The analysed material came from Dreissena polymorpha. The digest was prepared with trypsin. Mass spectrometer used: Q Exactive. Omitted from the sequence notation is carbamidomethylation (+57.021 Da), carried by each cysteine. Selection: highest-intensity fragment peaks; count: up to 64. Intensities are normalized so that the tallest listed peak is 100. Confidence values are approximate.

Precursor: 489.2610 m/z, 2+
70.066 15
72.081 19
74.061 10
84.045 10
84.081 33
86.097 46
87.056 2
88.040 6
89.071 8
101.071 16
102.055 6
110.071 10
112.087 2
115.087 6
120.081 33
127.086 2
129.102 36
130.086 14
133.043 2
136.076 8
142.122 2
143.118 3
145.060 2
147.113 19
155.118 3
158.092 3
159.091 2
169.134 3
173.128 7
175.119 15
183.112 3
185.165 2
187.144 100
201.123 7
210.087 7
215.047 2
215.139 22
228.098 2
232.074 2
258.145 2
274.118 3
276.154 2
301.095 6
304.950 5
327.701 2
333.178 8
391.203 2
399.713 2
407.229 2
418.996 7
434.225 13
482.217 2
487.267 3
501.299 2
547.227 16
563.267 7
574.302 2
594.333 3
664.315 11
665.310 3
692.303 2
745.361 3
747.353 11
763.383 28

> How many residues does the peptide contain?
It has 9 residues.

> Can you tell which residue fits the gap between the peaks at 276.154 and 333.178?
The difference is 57.024, which corresponds to glycine (G), residue mass 57.021.

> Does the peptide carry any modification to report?
The answer is no.

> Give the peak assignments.
- 147.113: y1 +K
- 276.154: y2 +E
- 333.178: y3 +G
- 434.225: y4 +T
- 563.267: y5 +E
- 664.315: y6 +T
- 763.383: y7 +V
- 215.139: b2 +TI
- 129.102: y1-H2O
- 130.086: y1-NH3
- 258.145: y2-H2O
- 74.061: a1
- 187.144: a2
- 173.128: int(VT-CO)
- 183.112: int(VT-H2O)
- 201.123: int(VT)
- 72.081: imm. V
- 84.045: imm. E-H2O
- 84.081: imm. K-NH3
- 86.097: imm. L/I
- 102.055: imm. E

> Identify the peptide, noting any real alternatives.
1) TIVTETGEK (99%)

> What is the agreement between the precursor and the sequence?
The theoretical m/z is 489.2611, which gives an error of -0.2 ppm.

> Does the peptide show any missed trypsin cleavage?
There are none.

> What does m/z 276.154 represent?
Identity of m/z 276.154: y2 - the last 2 residues (EK), charge 1+.